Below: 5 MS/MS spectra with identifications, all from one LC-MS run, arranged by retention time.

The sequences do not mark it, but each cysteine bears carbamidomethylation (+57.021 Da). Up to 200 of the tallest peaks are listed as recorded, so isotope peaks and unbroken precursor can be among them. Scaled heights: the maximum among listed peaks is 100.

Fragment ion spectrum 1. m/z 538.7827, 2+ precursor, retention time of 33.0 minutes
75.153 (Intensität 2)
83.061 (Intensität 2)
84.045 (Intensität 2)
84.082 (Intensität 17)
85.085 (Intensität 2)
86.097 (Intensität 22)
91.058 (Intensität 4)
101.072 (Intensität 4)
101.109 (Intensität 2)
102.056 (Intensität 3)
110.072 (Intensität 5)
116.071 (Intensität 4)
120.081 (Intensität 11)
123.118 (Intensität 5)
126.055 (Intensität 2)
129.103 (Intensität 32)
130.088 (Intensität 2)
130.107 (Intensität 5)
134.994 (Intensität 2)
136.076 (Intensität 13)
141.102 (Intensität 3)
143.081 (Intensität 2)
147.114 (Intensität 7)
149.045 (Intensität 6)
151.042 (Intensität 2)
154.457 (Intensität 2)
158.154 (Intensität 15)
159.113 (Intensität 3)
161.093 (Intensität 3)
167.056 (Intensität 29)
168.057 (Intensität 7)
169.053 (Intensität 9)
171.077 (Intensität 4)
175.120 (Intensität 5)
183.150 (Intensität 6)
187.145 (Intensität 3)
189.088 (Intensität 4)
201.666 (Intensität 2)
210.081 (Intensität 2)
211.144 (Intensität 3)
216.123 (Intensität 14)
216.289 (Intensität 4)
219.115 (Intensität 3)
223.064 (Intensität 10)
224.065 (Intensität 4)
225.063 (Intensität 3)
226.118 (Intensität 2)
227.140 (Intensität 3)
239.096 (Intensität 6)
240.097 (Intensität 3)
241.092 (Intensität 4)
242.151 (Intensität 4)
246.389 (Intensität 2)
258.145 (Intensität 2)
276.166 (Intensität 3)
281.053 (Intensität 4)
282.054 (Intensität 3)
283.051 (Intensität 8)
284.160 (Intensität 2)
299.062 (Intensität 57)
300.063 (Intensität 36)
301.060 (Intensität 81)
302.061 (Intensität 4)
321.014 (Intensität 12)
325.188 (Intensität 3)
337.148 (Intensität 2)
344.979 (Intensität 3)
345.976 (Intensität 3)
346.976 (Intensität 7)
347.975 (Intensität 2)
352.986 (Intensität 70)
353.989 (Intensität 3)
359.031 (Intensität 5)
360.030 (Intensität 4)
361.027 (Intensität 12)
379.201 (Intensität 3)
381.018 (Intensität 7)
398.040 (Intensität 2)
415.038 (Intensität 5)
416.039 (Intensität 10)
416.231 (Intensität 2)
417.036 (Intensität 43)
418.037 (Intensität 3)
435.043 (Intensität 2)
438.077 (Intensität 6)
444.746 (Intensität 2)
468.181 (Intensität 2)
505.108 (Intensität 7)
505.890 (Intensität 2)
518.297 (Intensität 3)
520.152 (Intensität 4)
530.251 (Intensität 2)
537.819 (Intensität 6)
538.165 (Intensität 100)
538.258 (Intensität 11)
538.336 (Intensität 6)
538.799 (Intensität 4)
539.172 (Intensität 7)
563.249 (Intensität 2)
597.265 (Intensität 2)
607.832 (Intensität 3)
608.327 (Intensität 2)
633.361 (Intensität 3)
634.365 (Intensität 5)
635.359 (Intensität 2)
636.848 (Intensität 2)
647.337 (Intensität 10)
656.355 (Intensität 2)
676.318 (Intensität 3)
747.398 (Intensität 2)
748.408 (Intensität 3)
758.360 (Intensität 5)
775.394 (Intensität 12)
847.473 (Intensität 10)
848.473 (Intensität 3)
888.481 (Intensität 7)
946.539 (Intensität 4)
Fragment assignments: 175.120 [y1 +R] | 276.166 [y2 +T] | 518.297 [y4 +IE] | 647.337 [y5 +E] | 775.394 [y6 +Q] | 888.481 [y7 +L] | 444.746 [y7++] | 189.088 [b2 +ST] | 379.201 [y6-H2O++] | 171.077 [b2-H2O] | 284.160 [b3-H2O] | 161.093 [a2] | 84.045 [Imm-E-H2O] | 86.097 [Imm-L/I] | 101.072 [Imm-Q] | 102.056 [Imm-E]
Assignment: STLQEIETR
Confidence: 90%
Formula: C44H77N13O18
Calculated mass: 1075.5510 Da
Bonds covered: 6 of 8

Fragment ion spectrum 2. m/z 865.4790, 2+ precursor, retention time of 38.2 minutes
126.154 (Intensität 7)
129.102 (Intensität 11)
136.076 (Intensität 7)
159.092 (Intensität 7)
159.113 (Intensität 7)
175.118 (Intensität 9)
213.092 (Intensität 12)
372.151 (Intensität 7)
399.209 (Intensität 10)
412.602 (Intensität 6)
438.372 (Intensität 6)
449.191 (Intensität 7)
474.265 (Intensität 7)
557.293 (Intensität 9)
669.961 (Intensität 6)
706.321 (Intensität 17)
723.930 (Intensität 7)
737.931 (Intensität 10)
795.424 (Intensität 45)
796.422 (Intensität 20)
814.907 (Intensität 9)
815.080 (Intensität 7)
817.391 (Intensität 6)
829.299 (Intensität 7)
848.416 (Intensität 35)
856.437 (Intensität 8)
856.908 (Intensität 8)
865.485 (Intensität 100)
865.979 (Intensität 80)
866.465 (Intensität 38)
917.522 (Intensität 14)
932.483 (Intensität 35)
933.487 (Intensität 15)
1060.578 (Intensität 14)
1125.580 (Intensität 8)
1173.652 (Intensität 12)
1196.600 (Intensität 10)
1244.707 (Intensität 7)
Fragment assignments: 175.118 [y1 +R] | 399.209 [y3 +SH] | 795.424 [y6 +PWI] | 932.483 [y7 +H] | 1060.578 [y8 +K] | 1173.652 [y9 +L] | 1244.707 [y10 +A] | 557.293 [b6] | 917.522 [b9-H2O] | 159.092 [Imm-W] | 796.422 [y6 iso1] | 933.487 [y7 iso1]
Assignment: ITAAEALKHPWISHR
Confidence: 99%
Formula: C79H124N24O20
Calculated mass: 1728.9424 Da
Bonds covered: 7 of 14

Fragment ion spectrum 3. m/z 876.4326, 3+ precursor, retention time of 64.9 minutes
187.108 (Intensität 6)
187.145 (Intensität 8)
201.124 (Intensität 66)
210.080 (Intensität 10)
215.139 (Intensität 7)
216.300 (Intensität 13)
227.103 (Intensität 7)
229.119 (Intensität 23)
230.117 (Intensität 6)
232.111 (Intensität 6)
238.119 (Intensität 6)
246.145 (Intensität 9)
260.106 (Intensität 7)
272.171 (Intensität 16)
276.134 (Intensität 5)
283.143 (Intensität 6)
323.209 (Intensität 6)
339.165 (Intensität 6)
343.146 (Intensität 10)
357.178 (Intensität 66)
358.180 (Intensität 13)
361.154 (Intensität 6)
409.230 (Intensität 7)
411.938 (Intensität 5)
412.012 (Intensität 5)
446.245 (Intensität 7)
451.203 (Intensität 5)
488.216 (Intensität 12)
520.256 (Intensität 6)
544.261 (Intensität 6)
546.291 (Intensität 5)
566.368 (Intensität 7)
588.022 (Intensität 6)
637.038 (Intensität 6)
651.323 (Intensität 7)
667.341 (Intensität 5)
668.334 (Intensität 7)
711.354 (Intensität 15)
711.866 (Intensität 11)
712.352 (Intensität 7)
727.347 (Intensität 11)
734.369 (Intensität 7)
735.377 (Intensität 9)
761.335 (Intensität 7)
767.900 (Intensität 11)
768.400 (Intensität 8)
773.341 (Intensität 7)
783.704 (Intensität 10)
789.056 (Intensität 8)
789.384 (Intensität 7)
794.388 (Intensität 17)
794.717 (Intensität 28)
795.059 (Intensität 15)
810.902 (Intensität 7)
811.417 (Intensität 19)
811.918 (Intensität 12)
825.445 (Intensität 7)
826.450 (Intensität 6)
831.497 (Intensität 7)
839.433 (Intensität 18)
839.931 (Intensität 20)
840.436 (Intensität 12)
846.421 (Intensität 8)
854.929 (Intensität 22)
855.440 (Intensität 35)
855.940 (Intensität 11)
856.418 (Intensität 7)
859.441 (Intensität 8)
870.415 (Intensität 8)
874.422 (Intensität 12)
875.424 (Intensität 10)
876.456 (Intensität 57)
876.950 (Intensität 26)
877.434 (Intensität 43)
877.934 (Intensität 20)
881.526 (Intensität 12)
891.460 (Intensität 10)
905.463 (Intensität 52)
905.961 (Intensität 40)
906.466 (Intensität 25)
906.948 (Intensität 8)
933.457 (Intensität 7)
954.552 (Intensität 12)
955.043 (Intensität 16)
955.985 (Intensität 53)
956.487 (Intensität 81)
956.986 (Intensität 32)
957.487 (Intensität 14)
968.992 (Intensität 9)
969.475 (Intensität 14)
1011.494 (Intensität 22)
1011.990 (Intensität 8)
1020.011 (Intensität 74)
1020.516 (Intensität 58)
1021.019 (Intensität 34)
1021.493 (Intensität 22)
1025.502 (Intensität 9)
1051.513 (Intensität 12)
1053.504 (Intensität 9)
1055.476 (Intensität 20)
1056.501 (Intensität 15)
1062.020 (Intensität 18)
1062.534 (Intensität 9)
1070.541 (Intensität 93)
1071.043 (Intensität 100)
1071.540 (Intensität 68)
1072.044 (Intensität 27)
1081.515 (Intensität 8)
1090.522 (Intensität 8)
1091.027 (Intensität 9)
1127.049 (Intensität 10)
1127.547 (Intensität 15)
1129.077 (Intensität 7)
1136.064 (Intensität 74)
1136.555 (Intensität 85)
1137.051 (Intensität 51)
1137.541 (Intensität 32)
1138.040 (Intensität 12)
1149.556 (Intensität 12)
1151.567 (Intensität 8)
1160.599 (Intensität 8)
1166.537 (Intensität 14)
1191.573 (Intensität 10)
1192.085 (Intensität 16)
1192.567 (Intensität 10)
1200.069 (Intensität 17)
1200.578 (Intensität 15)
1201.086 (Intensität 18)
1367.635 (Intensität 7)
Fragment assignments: 735.377 [y6] | 446.245 [y7++ +R] | 711.354 [y13++] | 767.900 [y14++ +L] | 811.417 [y15++ +S] | 854.929 [y16++ +S] | 905.463 [y17++ +T] | 955.985 [y18++ +T] | 1020.011 [y19++ +Q] | 1070.541 [y20++ +T] | 1136.064 [y21++ +M] | 1200.069 [y22++ +Q] | 229.119 [b2 +DI] | 357.178 [b3 +Q] | 488.216 [b4 +M] | 846.421 [y16-NH3++] | 1011.494 [y19-NH3++] | 1062.020 [y20-NH3++] | 1127.049 [y21-H2O++] | 1127.547 [y21-NH3++] | 1191.573 [y22-NH3++] | 339.165 [b3-H2O] | 201.124 [a2] | 870.415 [precursor-H2O+++] | 187.145 [int TI-CO] | 215.139 [int TI] | 232.111 [int QM-CO] | 260.106 [int QM] | 343.146 [int QMT-H2O] | 361.154 [int QMT] | 358.180 [b3 iso1] | 768.400 [y14++ iso1] | 811.918 [y15++ iso1] | 905.961 [y17++ iso1] | 906.466 [y17++ iso2] | 956.487 [y18++ iso1] | 956.986 [y18++ iso2] | 957.487 [y18++ iso3] | 1011.990 [y19-NH3++ iso1] | 1020.516 [y19++ iso1] | 1021.019 [y19++ iso2] | 1071.043 [y20++ iso1] | 1071.540 [y20++ iso2] | 1072.044 [y20++ iso3] | 1192.085 [y22-NH3++ iso1] | 1200.578 [y22++ iso1] | 1201.086 [y22++ iso2]
Assignment: DIQMTQTTSSLSASLGDRVTISCR
Confidence: 99%
Formula: C105H183N33O41S2
Calculated mass: 2626.2691 Da
Bonds covered: 12 of 23

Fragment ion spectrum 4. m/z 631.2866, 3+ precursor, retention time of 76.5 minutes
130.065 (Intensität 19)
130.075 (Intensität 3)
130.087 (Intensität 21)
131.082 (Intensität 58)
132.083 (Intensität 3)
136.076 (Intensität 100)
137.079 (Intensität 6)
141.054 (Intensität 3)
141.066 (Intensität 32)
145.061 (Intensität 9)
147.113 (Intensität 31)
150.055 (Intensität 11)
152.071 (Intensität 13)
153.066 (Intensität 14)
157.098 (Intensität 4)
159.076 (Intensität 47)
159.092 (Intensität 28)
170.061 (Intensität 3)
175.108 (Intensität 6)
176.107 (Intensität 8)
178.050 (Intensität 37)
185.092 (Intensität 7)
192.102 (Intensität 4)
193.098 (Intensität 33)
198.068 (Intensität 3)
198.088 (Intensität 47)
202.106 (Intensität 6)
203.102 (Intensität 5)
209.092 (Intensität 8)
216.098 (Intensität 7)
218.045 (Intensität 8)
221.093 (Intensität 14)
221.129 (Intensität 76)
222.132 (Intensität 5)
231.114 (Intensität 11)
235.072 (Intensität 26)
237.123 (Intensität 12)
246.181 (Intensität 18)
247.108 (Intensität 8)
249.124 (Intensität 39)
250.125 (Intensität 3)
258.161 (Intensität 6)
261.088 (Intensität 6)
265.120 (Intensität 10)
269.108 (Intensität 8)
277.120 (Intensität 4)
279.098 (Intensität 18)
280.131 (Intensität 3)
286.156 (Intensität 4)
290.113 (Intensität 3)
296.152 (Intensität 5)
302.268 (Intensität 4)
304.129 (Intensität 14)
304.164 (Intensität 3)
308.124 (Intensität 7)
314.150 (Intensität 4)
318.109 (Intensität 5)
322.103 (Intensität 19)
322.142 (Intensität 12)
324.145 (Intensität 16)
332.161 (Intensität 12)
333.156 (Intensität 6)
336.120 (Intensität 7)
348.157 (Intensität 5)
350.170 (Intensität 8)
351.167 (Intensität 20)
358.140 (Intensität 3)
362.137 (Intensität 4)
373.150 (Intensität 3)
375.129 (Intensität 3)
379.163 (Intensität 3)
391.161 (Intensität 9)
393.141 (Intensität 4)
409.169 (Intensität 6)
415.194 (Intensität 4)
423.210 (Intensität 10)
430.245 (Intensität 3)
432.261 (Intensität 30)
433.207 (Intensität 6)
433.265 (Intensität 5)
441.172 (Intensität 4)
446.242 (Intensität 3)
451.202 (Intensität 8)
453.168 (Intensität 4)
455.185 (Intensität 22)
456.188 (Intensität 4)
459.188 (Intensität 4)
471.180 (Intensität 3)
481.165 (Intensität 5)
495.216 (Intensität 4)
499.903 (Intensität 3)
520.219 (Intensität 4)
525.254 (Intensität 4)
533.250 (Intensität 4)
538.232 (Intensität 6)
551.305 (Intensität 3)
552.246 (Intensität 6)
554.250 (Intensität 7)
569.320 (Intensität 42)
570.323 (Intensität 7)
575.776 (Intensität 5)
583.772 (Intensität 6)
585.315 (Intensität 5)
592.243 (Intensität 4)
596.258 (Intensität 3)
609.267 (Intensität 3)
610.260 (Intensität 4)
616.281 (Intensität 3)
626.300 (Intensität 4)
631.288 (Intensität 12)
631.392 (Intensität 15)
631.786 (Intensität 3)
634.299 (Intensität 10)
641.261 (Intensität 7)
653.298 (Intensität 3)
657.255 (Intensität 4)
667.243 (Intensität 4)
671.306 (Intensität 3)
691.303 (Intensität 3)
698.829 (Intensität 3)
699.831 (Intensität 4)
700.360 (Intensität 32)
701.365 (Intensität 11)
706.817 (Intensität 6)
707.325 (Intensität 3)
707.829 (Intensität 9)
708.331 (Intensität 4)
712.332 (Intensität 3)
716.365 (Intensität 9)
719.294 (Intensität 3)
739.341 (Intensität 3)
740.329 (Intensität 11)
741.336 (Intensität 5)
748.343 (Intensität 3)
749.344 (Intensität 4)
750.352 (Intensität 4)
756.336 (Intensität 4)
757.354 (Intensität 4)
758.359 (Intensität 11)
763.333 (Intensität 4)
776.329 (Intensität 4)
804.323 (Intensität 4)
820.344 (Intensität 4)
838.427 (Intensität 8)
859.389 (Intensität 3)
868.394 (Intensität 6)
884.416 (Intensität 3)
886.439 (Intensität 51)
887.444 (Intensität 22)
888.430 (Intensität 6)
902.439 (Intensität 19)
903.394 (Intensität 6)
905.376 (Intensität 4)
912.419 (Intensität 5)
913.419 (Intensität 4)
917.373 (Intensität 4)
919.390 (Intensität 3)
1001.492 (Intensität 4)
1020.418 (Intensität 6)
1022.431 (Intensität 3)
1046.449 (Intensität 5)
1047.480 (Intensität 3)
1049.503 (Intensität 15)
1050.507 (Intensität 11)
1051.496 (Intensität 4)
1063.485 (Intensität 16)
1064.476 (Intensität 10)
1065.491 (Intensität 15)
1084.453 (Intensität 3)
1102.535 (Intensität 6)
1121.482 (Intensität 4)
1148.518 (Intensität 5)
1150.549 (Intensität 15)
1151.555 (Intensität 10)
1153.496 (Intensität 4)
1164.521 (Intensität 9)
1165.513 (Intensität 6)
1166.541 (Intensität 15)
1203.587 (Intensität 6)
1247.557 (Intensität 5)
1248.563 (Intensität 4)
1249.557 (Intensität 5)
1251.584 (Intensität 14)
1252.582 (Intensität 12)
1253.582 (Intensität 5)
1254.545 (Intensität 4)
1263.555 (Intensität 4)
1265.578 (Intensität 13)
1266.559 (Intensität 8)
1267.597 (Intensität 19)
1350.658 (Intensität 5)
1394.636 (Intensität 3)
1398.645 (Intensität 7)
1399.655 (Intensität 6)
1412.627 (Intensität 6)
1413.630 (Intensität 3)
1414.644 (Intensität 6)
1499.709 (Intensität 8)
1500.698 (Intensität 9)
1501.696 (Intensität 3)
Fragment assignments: 147.113 [y1 +K] | 246.181 [y2 +V] | 432.261 [y3 +W] | 569.320 [y4 +H] | 700.360 [y5 +M] | 886.439 [y6 +W] | 1049.503 [y7 +Y] | 525.254 [y7++] | 1164.521 [y8 +D] | 1265.578 [y9 +T] | 757.354 [y11++ +TF] | 159.076 [b2 +AS] | 216.098 [b3 +G] | 379.163 [b4 +Y] | 130.087 [y1-NH3] | 551.305 [y4-H2O] | 1247.557 [y9-H2O] | 1394.636 [y10-H2O] | 748.343 [y11-H2O++] | 141.066 [b2-H2O] | 198.088 [b3-H2O] | 609.267 [b6-H2O] | 131.082 [a2] | 351.167 [a4] | 631.288 [precursor+++] | 290.113 [int SGY-H2O] | 304.129 [int GYT-H2O] | 308.124 [int SGY] | 322.142 [int GYT] | 332.161 [int TFT-H2O] | 350.170 [int TFT] | 409.169 [int SGYT] | 455.185 [int WMH] | 641.261 [int WMHW] | 136.076 [Imm-Y] | 159.092 [Imm-W] | 137.079 [Imm-Y iso1] | 433.265 [y3 iso1] | 456.188 [int WMH iso1] | 570.323 [y4 iso1] | 701.365 [y5 iso1] | 887.444 [y6 iso1] | 1050.507 [y7 iso1] | 1248.563 [y9-H2O iso1] | 1249.557 [y9-H2O iso2]
Assignment: ASGYTFTDYWMHWVK
Confidence: 99%
Formula: C91H118N20O23S
Calculated mass: 1890.8399 Da
Bonds covered: 12 of 14

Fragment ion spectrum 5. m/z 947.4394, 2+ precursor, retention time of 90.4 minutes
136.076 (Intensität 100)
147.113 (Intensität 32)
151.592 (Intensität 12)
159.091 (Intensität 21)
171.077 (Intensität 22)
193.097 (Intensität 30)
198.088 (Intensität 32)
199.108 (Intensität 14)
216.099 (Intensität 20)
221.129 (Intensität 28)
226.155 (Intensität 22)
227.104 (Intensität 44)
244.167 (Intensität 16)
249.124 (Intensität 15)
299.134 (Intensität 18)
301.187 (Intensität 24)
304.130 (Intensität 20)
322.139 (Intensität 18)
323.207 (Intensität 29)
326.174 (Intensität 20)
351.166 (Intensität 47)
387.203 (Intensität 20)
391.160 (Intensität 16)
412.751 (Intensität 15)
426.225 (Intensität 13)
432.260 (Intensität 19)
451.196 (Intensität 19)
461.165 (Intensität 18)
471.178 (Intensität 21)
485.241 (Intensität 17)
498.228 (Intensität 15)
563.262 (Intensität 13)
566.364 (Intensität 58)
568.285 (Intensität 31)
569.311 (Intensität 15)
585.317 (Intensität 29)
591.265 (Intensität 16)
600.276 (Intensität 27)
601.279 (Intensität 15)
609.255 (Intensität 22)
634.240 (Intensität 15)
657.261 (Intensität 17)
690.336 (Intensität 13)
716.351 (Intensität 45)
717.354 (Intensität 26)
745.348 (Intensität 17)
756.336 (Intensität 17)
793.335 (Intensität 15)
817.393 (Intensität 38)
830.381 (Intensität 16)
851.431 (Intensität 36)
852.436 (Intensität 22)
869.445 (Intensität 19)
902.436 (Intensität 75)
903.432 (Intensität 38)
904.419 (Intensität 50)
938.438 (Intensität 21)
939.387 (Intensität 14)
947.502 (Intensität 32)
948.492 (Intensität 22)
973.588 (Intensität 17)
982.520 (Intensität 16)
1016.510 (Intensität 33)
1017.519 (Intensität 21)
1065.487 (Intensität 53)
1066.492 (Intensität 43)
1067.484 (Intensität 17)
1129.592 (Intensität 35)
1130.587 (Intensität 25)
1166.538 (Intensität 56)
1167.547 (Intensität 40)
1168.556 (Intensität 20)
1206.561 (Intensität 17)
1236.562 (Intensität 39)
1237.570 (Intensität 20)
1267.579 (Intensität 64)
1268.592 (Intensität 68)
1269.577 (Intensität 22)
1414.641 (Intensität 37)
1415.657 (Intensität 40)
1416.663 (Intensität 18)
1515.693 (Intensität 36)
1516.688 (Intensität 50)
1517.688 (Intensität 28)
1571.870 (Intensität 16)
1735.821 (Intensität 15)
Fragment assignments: 147.113 [y1 +K] | 432.260 [y3 +WV] | 569.311 [y4 +H] | 716.351 [y5 +M[+15.9949]] | 902.436 [y6 +W] | 1065.487 [y7 +Y] | 1166.538 [y8 +T] | 1267.579 [y9 +T] | 1414.641 [y10 +F] | 1515.693 [y11 +T] | 1735.821 [y13 +GY] | 216.099 [b3 +ASG] | 198.088 [b3-H2O] | 609.255 [b6-H2O] | 938.438 [precursor-H2O++] | 304.130 [int GYT-H2O] | 322.139 [int GYT] | 451.196 [int TYW] | 471.178 [int WM[+15.9949]H] | 634.240 [int YWM[+15.9949]H] | 657.261 [int WM[+15.9949]HW] | 136.076 [Imm-Y] | 159.091 [Imm-W] | 717.354 [y5 iso1] | 903.432 [y6 iso1] | 1066.492 [y7 iso1] | 1167.547 [y8 iso1] | 1168.556 [y8 iso2] | 1268.592 [y9 iso1] | 1516.688 [y11 iso1] | 1517.688 [y11 iso2]
Assignment: ASGYTFTTYWM[+15.9949]HWVK
Confidence: 99%
Formula: C91H120N20O23S
Calculated mass: 1892.8556 Da
Bonds covered: 12 of 14

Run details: Taxonomy: Mus musculus. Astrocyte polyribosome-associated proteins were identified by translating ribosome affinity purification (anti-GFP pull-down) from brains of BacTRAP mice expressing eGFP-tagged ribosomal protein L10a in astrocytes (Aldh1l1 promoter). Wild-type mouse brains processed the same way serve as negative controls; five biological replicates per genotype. Proteolysis: trypsin. The instrument in this experiment was Q Exactive HF; ions were fragmented by HCD.